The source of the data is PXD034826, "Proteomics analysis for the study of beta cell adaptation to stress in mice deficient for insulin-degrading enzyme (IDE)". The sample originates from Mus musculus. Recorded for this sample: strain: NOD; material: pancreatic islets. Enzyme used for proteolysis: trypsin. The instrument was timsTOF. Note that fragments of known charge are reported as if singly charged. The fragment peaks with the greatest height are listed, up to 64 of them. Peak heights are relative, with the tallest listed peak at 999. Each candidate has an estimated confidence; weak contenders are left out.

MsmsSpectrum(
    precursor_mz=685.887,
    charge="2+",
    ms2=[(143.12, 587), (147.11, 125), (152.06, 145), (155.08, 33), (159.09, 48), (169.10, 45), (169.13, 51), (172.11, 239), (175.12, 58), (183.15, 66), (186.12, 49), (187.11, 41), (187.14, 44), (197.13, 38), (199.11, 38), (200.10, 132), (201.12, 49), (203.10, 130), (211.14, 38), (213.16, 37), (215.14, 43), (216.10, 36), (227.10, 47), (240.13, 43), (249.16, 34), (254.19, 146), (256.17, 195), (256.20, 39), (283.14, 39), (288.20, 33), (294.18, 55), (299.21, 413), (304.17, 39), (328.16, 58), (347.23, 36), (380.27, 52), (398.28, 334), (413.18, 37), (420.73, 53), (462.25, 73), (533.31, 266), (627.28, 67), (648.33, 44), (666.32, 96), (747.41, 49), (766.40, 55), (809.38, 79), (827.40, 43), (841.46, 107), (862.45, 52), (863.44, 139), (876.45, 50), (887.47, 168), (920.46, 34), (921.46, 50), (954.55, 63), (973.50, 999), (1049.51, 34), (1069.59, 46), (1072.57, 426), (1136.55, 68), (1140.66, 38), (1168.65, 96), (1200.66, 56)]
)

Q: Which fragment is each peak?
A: 973.50 = y8 | 143.12 = a1 | 1072.57 = y9 | 299.21 = b2 | 398.28 = b3 | 147.11 = y1 | 462.25 = y4 | 627.28 = internal PEWVD | 1200.66 = y10 | 380.27 = b3-H2O | 169.13 = internal VP-CO | 876.45 = y7 | 201.12 = internal TV | 747.41 = y6 | 159.09 = imm. W | 227.10 = internal PE | 199.11 = internal PE-CO | 197.13 = internal VP | 413.18 = internal PEW | 347.23 = y3

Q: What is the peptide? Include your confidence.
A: [Carbamidomethyl]-LKVPEWVDTVK, probability 0.85